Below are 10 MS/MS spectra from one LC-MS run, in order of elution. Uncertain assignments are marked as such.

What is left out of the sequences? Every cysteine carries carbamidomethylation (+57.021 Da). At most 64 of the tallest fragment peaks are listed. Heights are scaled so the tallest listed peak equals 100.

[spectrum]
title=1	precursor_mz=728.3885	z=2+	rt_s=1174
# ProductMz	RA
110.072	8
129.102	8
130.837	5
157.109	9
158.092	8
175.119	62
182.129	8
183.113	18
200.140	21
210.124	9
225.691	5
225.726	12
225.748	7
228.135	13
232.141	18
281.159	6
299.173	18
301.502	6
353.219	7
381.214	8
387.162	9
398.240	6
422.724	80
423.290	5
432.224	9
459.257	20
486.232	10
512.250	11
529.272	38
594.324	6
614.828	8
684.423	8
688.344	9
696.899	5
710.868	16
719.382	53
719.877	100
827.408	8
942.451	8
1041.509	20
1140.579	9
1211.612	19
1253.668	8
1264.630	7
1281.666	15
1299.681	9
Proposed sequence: QVAVVDRQQGAER (95%)
Formula: C59H102N22O21
Calculated mass: 1454.7590 Da
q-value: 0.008
Residues whose order the peaks leave open: Q1-V2, V5-D6, G10-E12
Annotation:
- 157.109: y1-18
- 158.092: y1-17
- 175.119: y1
- 200.140: a2
- 210.124: b2-18
- 228.135: b2
- 281.159: b3-18
- 299.173: b3
- 381.214: b4-17
- 398.240: b4
- 422.724: y7(2+)
- 432.224: y4
- 594.324: b6-18
- 614.828: y11(2+)
- 688.344: y6
- 719.382: precursor-18(2+)
- 719.877: precursor-17(2+)
- 827.408: y7-17
- 942.451: y8-17
- 1041.509: y9-17
- 1140.579: y10-17
- 1211.612: y11-17
- 1253.668: a12
- 1264.630: b12-17
- 1281.666: b12

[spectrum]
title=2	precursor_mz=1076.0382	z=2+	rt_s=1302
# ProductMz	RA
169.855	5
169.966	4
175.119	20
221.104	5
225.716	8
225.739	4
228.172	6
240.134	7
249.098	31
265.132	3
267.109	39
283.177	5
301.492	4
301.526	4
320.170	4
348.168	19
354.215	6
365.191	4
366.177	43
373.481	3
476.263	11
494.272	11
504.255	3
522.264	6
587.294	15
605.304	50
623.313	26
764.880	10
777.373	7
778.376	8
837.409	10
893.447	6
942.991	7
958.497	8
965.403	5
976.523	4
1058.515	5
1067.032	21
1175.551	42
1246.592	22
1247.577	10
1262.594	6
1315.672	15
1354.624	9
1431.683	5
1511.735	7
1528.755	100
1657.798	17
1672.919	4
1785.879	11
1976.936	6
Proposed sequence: EHVKEPGKAPLCGNSVGTDR (90%)
Formula: C89H147N29O31S
Calculated mass: 2150.0539 Da
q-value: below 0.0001
Residues whose order the peaks leave open: E1-H2, G7-K8, P10-L11, C12-D19
Annotation:
- 175.119: y1
- 228.172: int(VK)
- 249.098: b2-18
- 267.109: b2
- 283.177: int(PGK)
- 348.168: b3-18
- 354.215: int(PGKA)
- 366.177: b3
- 476.263: b4-18
- 494.272: b4
- 605.304: b5-18
- 623.313: b5
- 764.880: y15(2+)
- 893.447: y17(2+)
- 942.991: y18(2+)
- 958.497: b9-18
- 965.403: y9
- 976.523: b9
- 1067.032: precursor-18(2+)
- 1175.551: y11
- 1246.592: y12
- 1431.683: y14
- 1511.735: y15-17
- 1528.755: y15
- 1657.798: y16
- 1785.879: y17
- 1976.936: b19

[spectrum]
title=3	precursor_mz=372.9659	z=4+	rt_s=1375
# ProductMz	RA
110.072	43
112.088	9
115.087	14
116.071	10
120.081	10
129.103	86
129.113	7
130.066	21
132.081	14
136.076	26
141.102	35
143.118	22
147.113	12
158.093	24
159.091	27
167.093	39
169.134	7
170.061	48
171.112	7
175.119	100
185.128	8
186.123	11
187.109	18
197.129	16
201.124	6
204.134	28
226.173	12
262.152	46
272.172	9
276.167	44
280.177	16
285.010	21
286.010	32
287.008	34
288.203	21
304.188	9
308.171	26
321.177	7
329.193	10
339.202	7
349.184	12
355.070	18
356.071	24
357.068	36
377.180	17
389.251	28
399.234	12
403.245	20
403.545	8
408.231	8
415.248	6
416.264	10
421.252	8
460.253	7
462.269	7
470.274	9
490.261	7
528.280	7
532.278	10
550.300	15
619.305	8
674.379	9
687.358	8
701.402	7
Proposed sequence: no reliable match

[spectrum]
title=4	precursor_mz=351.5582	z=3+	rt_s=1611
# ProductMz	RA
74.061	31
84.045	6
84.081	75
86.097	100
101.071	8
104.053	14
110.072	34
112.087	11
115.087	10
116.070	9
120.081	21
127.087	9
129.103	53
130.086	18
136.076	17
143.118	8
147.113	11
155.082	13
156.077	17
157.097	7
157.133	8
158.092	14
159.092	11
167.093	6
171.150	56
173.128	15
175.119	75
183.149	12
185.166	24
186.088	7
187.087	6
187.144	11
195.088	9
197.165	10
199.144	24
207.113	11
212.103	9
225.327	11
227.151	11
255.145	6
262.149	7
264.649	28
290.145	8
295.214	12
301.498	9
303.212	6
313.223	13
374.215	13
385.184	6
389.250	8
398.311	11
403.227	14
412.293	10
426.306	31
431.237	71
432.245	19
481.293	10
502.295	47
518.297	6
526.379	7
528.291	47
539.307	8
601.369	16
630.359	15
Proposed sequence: KALIVPGGAAR (99%)
Formula: C47H85N15O12
Calculated mass: 1051.6502 Da
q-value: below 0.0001
Residues whose order the peaks leave open: K1-L3, G8-A10
Annotation:
- 84.081: K-17 immonium
- 86.097: L/I immonium
- 112.087: R-17 immonium
- 158.092: y1-17
- 175.119: y1
- 186.088: int(GGA)
- 212.103: int(PGG)
- 264.649: y6(2+)
- 295.214: b3-18
- 313.223: b3
- 374.215: y4
- 398.311: a4
- 426.306: b4
- 431.237: y5
- 528.291: y6

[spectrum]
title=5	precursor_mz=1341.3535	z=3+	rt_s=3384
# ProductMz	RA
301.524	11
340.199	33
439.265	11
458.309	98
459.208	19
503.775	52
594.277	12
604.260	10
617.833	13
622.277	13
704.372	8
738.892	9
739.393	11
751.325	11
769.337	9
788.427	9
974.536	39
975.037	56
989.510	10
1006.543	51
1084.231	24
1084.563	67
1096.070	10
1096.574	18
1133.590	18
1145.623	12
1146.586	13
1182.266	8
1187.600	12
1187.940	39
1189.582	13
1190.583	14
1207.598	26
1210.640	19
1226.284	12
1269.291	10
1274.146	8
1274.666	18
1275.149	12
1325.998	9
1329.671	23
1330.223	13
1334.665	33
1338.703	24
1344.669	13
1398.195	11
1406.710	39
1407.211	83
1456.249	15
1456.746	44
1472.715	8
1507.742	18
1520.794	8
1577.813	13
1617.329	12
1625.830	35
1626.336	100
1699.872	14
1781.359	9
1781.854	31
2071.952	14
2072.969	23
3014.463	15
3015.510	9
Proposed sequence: unidentified

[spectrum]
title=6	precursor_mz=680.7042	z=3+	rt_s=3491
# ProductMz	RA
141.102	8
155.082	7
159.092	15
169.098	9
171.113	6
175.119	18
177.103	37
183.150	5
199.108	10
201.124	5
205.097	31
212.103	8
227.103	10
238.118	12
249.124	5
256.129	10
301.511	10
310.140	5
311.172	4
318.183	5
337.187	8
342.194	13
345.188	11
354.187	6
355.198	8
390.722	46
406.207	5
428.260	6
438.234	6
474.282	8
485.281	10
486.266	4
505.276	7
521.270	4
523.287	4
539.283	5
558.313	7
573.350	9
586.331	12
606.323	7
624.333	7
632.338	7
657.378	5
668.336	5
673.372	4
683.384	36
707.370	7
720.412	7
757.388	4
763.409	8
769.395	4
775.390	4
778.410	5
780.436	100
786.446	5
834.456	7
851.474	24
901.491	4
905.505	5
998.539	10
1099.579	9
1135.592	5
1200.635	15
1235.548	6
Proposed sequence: no peptide assigned

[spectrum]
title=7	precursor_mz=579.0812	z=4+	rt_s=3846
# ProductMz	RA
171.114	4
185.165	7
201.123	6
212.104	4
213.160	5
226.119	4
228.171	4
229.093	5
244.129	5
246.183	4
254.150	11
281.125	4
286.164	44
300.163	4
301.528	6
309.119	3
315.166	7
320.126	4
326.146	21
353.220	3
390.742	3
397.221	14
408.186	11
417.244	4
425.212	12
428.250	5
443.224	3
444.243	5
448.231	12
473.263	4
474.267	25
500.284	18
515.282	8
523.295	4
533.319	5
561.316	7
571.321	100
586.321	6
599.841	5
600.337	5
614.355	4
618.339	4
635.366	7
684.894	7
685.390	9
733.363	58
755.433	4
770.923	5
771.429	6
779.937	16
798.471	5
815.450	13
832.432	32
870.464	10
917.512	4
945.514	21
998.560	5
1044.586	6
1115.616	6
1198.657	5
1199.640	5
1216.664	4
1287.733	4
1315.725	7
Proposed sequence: RYAGIGDVIVATVKDAIPGGNVK (99%)
Formula: C103H173N29O31
Calculated mass: 2312.2852 Da
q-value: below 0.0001
Residues whose order the peaks leave open: R1-G4, G20-N21, V22-K23
Annotation:
- 171.114: int(GI)
- 185.165: int(VI-28)
- 201.123: int(TV)
- 212.104: int(PGG)
- 213.160: int(VI)
- 228.171: y2-18
- 229.093: int(GGN)
- 244.129: int(KD)
- 246.183: y2
- 286.164: y6(2+)
- 315.166: int(KDA)
- 326.146: int(PGGN)
- 417.244: y4
- 425.212: int(PGGNV)
- 428.250: int(KDAI)
- 444.243: int(TVKD)
- 448.231: b4
- 473.263: b9(2+)
- 474.267: y5
- 533.319: a5
- 561.316: b5
- 571.321: y6
- 599.841: y12(2+)
- 600.337: b6-18
- 618.339: b6
- 635.366: y13(2+)
- 684.894: y14(2+)
- 685.390: y14(2+) M+1
- 733.363: b7
- 755.433: y8
- 770.923: b15-18(2+)
- 771.429: b15-17(2+)
- 779.937: b15(2+)
- 815.450: b16(2+)
- 832.432: b8
- 870.464: y9
- 945.514: b9
- 998.560: y10
- 1044.586: b10
- 1115.616: b11
- 1198.657: y12
- 1199.640: b12-17
- 1216.664: b12
- 1315.725: b13

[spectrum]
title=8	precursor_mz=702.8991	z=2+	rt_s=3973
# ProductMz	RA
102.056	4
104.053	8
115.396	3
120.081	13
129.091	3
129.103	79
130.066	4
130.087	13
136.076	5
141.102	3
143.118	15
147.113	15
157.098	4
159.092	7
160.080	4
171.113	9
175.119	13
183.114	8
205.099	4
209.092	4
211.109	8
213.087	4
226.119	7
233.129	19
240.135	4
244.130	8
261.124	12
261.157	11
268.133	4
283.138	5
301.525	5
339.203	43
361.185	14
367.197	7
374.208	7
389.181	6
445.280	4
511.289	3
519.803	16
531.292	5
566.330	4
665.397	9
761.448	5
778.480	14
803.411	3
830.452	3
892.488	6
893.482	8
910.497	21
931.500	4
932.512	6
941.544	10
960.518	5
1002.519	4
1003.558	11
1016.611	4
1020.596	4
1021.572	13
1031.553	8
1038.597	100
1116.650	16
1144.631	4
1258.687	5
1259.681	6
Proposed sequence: no reliable match

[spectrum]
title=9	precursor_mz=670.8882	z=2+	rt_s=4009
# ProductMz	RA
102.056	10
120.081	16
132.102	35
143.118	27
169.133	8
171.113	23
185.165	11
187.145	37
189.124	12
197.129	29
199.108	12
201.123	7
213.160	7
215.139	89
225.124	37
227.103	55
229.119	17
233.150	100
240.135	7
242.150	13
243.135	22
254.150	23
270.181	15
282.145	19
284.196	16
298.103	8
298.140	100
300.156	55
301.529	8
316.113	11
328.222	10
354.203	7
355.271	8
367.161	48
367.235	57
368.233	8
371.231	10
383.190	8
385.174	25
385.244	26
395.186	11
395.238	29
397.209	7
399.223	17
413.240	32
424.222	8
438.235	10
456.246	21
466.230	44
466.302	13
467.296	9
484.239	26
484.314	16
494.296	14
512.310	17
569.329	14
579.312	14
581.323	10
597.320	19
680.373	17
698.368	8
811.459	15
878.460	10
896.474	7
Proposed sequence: no confident match

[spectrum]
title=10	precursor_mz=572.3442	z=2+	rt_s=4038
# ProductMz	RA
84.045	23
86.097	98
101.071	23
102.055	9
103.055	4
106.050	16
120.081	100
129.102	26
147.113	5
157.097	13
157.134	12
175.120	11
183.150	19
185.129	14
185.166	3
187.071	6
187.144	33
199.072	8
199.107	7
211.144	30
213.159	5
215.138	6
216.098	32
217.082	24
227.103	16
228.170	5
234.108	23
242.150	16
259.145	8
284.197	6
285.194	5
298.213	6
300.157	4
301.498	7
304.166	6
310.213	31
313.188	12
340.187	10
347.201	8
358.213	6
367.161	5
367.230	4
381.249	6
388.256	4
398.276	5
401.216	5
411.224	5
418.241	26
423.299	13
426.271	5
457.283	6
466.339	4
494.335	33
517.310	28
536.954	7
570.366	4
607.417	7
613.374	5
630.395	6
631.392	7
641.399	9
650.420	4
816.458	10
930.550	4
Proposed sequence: GVFPLVLAIQS (80%)
Annotation:
- 84.045: Q-17 immonium
- 86.097: L/I immonium
- 101.071: Q immonium
- 106.050: y1
- 120.081: F immonium
- 129.102: a2
- 157.097: b2
- 216.098: y2-18
- 217.082: y2-17
- 234.108: y2
- 284.197: int(VLA)
- 298.213: int(LAI)
- 304.166: b3
- 310.213: int(PLV)
- 313.188: int(AIQ)
- 358.213: int(FPL)
- 401.216: b4
- 423.299: int(PLVL)
- 426.271: int(LAIQ)
- 457.283: int(VFPL)
- 494.335: int(PLVLA)
- 607.417: int(PLVLAI)
- 613.374: b6
Further peaks fit a co-eluting peptide: TLPELASALGELVATAR (3+), giving y1 175.120, b2 215.138, y3 347.201, y4 418.241, y5 517.310, y6 630.395, y8 816.458

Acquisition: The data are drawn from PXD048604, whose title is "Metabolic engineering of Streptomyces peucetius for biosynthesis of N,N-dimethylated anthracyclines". Organism(s): Streptomyces peucetius subsp. caesius. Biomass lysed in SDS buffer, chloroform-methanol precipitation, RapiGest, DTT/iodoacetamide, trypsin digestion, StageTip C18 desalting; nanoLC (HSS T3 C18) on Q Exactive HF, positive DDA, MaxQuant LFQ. Digest: trypsin. Data were collected with HCD fragmentation on Q Exactive HF.